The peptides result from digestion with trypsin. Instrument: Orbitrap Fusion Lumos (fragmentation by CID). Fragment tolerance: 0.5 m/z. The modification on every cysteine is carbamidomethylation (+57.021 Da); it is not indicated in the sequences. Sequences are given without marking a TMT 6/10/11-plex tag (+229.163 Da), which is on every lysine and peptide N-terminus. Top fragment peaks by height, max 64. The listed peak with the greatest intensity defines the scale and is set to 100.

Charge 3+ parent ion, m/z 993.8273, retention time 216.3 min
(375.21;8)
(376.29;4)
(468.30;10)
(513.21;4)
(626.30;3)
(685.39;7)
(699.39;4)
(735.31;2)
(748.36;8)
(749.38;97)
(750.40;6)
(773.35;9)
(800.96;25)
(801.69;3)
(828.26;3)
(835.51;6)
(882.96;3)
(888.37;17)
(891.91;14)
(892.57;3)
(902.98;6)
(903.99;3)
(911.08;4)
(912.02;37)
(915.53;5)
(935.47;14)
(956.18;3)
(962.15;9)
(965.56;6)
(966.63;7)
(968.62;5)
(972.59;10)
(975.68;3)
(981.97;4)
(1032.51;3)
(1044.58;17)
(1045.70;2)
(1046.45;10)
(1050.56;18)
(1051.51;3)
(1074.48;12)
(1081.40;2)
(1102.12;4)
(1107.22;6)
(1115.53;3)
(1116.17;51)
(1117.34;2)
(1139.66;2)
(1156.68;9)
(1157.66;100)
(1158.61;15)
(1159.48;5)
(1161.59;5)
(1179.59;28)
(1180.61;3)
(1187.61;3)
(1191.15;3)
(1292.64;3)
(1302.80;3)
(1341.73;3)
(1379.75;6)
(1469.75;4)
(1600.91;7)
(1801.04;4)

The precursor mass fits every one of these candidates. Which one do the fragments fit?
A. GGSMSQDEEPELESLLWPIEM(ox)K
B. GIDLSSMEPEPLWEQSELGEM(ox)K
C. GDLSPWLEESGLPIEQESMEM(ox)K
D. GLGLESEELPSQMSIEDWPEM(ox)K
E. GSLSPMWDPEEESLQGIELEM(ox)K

Result: D, GLGLESEELPSQMSIEDWPEM(ox)K. The b and y ion matches total 6 for A, 3 for B, 3 for C, 20 for D and 1 for E.

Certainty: 0.99
Fragment matches: [(375.21, "y4^2+"), (468.30, "y5^2+"), (699.39, "b5"), (749.38, "y4"), (750.40, "y4 13C"), (800.96, "b13^2+"), (835.51, "b14-18^2+"), (891.91, "b15-18^2+"), (902.98, "y13-18^2+"), (912.02, "y13^2+"), (915.53, "b7"), (935.47, "y5"), (965.56, "b16^2+"), (968.62, "y14^2+"), (1032.51, "y6-18"), (1044.58, "b8"), (1045.70, "b8 13C"), (1050.56, "y6"), (1051.51, "y6 13C"), (1107.22, "b18-18^2+"), (1116.17, "b18^2+"), (1139.66, "b9-18"), (1157.66, "b9"), (1158.61, "b9 13C"), (1161.59, "y7-18"), (1179.59, "y7"), (1180.61, "y7 13C"), (1292.64, "y8"), (1302.80, "b21^2+"), (1341.73, "b11"), (1379.75, "y9"), (1469.75, "b12"), (1600.91, "b13"), (1801.04, "b15")]